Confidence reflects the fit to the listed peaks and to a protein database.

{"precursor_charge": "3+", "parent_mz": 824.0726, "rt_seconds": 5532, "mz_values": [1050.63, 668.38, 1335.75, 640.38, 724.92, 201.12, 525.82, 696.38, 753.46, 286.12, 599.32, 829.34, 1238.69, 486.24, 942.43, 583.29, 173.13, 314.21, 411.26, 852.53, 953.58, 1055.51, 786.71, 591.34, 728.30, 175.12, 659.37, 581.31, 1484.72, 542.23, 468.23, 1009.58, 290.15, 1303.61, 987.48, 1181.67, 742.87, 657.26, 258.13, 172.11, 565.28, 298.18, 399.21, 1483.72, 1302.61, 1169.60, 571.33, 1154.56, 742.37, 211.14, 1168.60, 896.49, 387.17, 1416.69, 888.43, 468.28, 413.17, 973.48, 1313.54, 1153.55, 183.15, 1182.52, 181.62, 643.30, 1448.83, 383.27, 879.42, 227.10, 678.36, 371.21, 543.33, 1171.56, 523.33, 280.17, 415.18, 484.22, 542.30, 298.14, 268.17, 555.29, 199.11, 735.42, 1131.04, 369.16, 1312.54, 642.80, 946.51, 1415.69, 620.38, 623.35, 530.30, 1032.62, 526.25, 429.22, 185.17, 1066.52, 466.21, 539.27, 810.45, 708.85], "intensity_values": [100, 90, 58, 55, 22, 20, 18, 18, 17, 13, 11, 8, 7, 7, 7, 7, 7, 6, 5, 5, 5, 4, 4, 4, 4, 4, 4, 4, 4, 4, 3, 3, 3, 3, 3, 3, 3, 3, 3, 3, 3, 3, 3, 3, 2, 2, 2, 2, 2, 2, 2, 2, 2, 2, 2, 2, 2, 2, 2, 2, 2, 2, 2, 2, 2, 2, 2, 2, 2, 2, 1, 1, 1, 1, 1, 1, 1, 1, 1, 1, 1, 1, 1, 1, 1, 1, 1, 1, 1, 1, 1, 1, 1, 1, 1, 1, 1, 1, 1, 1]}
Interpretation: LPEADGIQYPSMLLLTADHDDR
Certainty: 90%
Competing matches: nothing close
Formula: C107H168N28O37S | Calculated monoisotopic mass: 2469.1846 Da | Mass error: +4.6 ppm | Explained intensity: 12% | Backbone bonds with an ion: 13 of 21 | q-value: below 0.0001 | Measured neutral mass: 2469.196 Da
Annotated peaks: y1 175.12; a2 183.15; b2 211.14; y2 290.15; y7^2 415.18; b5 526.25; y4 542.23; y5 657.26; y6 728.30; y13^2 742.37; y13^2 13C 742.87; y7 829.34; y15-17^2 879.42; y8 942.43; b9 987.48; y9 1055.51; b10-18 1066.52; b11-18 1153.55; b11-18 13C 1154.56; y10 1168.60; y10 13C 1169.60; b11 1171.56; b12 1302.61; b12 13C 1303.61; b13 1415.69; b13 13C 1416.69; y13 1483.72; y13 13C 1484.72
Probably co-isolated: TVIPGMPTVIPPGLTR (2+), giving b2 201.12; b3 314.21; b4 411.26; b5 468.28; y5 543.33; b6 599.32; y6 640.38; b7 696.38; y7 753.46; y8 852.53; b9 896.49; y9 953.58; b10 1009.58; y10 1050.63; y11 1181.67; y12 1238.69; y13 1335.75; y14 1448.83

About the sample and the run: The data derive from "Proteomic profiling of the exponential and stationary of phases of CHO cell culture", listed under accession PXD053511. The sample derives from Cricetulus griseus. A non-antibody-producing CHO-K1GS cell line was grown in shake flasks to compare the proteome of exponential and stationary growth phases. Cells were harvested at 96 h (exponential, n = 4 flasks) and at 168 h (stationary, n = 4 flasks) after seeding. Experimental condition: strain: CHO-K1GS (non-antibody producing); material: cell pellet; medium: CD FortiCHO with 4 mM L-glutamine; treatment: cycloheximide before harvest; dose: 100 µg/ml for 5 min; time: 96 h (exponential phase). Proteolytic enzyme: trypsin. How were the spectra acquired? On Orbitrap Eclipse, using HCD.